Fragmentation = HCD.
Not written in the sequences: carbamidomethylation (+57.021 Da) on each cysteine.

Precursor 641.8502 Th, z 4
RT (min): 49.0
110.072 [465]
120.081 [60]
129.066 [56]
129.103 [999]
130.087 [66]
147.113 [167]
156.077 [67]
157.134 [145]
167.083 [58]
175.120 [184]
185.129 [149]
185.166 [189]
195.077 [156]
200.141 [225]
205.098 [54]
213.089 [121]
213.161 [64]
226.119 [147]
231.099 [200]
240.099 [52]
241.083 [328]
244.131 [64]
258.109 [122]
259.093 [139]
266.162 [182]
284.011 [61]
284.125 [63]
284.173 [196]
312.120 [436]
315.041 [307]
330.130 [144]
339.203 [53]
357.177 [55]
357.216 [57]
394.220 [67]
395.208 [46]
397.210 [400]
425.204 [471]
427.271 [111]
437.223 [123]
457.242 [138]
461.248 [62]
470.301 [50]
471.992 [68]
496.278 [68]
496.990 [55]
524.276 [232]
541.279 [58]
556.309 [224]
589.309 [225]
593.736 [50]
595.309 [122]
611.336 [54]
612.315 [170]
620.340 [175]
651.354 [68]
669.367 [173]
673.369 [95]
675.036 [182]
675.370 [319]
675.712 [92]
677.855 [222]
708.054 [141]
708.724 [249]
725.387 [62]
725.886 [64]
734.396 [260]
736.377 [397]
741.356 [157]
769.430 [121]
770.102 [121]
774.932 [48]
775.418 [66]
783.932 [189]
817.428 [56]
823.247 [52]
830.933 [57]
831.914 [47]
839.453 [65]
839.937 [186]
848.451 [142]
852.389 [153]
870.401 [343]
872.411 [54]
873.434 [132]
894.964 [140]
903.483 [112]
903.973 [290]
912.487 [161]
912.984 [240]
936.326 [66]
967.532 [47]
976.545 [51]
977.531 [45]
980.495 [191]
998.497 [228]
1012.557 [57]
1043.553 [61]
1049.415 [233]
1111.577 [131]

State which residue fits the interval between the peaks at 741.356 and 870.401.
The gap equals 129.045 and corresponds to glutamate (E), which has a residue mass of 129.043.

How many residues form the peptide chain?
The peptide is 22 residues long.

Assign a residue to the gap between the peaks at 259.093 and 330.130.
The observed gap, 71.037, agrees with the residue mass of alanine (A), 71.037.

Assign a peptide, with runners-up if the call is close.
EEALVAKQEVIDKLKEEAEQHK, 0.90

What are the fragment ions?
y1 at 147.113 | y2 at 284.173 | y4 at 541.279 | y5 at 612.315 | y6 at 741.356 | y7 at 870.401 | y9 at 1111.577 | y10^2 at 620.340 | y11^2 at 677.855 | y12^2 at 734.396 | y14^2 at 848.451 | y15^2 at 912.487 | y16^3 at 651.354 | y17^3 at 675.036 | y18^3 at 708.054 | y20^3 at 769.430 | b2 at 259.093 | b3 at 330.130 | b18^2 at 1012.557 | b18^3 at 675.370 | y1-H2O at 129.103 | y1-NH3 at 130.087 | y2-H2O at 266.162 | y3-H2O at 394.220 | y3-NH3 at 395.208 | y7-H2O at 852.389 | y10-H2O^2 at 611.336 | y12-H2O^2 at 725.387 | y12-NH3^2 at 725.886 | y14-H2O^2 at 839.453 | y14-NH3^2 at 839.937 | y15-H2O^2 at 903.483 | y15-NH3^2 at 903.973 | y16-H2O^2 at 967.532 | b2-H2O at 241.083 | b3-H2O at 312.120 | b4-H2O at 425.204 | b5-H2O at 524.276 | b6-H2O at 595.309 | b9-H2O at 980.495 | b14-H2O^2 at 774.932 | a2 at 231.099 | int AL-CO at 157.134 | int AL at 185.129 | int LV-CO at 185.166 | int AK at 200.141 | int LV at 213.161 | int QE-H2O at 240.099 | int DK at 244.131 | int QE at 258.109 | int QEV at 357.177 | int IDK at 357.216 | int VAKQ at 427.271 | int AKQE at 457.242 | int IDKL at 470.301 | Imm-H at 110.072 | y15^2 13C at 912.984

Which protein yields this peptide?
NF-kappa-B essential modulator (IKBKG, Q9Y6K9), residues 271 to 292.

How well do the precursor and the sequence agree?
Since the calculated m/z is 641.8446, the error works out to +8.7 ppm.

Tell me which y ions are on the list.
y1, y2, y4, y5, y6, y7, y9, y10, y11, y12, y14, y15, y16, y17, y18 and y20.

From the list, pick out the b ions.
b2, b3 and b18.